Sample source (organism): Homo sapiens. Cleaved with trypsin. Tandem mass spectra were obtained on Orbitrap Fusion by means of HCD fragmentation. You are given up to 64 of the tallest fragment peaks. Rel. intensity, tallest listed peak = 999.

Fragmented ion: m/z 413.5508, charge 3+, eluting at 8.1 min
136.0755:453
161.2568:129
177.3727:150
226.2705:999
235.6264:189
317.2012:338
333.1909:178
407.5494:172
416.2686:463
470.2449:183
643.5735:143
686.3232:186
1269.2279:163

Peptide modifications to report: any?
Yes. To be listed: a TMT 6/10/11-plex tag on the N-terminus.

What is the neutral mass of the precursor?
1237.631 Da, where the mass equals 3 times (m/z − 1.00728).

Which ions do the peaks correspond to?
333.1909: y3; 470.2449: y4; 235.6264: y4²⁺; 686.3232: y6; 317.2012: b1; 416.2686: b2; 407.5494: parent-H2O³⁺

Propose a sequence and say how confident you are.
1) [TMT6plex]-SVHSEHSAR (99%)